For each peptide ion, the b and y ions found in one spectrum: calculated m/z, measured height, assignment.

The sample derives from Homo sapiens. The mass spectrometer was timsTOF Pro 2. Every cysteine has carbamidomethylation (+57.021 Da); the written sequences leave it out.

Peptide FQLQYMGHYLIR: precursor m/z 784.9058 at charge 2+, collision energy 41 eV
276.13=604 <b2>
288.20=928 <y2>
389.22=435 <b3>
517.28=667 <b4>
564.35=439 <y4>
680.34=367 <b5>
701.41=321 <y5>
758.43=422 <y6>
811.38=375 <b6>
868.40=586 <b7>
889.47=1000 <y7>
1005.46=279 <b8>
1052.53=342 <y8>
1168.52=316 <b9>
1180.59=397 <y9>
1293.68=494 <y10>
1394.69=291 <b11>

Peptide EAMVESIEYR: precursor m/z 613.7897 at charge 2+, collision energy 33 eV
332.13=364 <b3>
338.18=319 <y2>
467.22=319 <y3>
580.31=188 <y4>
667.34=560 <y5>
796.38=1000 <y6>
895.45=136 <y7>
1026.49=252 <y8>

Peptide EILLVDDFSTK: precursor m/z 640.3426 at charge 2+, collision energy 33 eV
243.13=532 <b2>
356.22=705 <b3>
597.29=473 <y5>
712.31=1000 <y6>
798.42=709 <b7>
811.38=769 <y7>
924.47=749 <y8>
1032.52=483 <b9>
1037.55=271 <y9>

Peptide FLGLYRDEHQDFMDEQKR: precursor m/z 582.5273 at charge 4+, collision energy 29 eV
261.16=1000 <b2>
431.27=422 <y3>
560.32=758 <y4>
598.77=795 <y9²⁺>
675.34=876 <y5>
687.83=546 <b11²⁺>
731.82=801 <y11²⁺>
806.38=385 <y6>
865.46=571 <b7>
884.39=379 <b14²⁺>
953.45=472 <y7>
994.50=335 <b8>
1068.48=342 <y8>
1196.54=205 <y9>

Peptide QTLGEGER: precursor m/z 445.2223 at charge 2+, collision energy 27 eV
343.20=708 <b3>
529.26=1000 <b5>
547.25=859 <y5>
660.33=567 <y6>
715.33=635 <b7>
761.38=494 <y7>

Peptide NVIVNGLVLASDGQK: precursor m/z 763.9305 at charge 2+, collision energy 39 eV
214.12=681 <b2>
327.20=623 <b3>
426.27=835 <b4>
534.25=697 <y5>
540.31=410 <b5>
597.34=282 <b6>
605.29=1000 <y6>
710.42=489 <b7>
718.37=654 <y7>
809.49=426 <b8>
817.44=644 <y8>
922.57=261 <b9>
930.53=388 <y9>
987.55=495 <y10>
993.61=521 <b10>
1101.59=734 <y11>
1195.67=213 <b12>
1200.66=739 <y12>
1313.74=420 <y13>

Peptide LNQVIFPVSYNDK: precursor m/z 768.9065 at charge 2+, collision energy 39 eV
356.19=548 <b3>
455.26=427 <b4>
539.25=399 <y4>
568.35=343 <b5>
715.41=109 <b6>
725.35=415 <y6>
822.40=319 <y7>
969.47=89 <y8>
998.57=274 <b9>
1082.55=568 <y9>
1181.62=1000 <y10>
1309.68=343 <y11>
1423.72=419 <y12>

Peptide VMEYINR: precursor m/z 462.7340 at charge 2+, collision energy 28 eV
231.12=347 <b2>
289.16=218 <y2>
402.25=334 <y3>
565.31=679 <y4>
694.35=1000 <y5>
825.39=477 <y6>

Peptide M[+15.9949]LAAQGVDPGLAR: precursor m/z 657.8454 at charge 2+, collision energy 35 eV
332.16=500 <b3>
403.20=827 <b4>
513.31=710 <y5>
628.34=1000 <y6>
687.35=444 <b7>
727.41=432 <y7>
784.43=698 <y8>
802.38=932 <b8>
912.49=265 <y9>
983.53=364 <y10>
1054.56=364 <y11>
1069.53=444 <b11>

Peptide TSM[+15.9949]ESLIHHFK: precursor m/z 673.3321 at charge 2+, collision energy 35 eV
431.24=1000 <y3>
568.30=820 <y4>
681.38=890 <y5>
794.47=500 <y6>
881.50=460 <y7>
1010.54=610 <y8>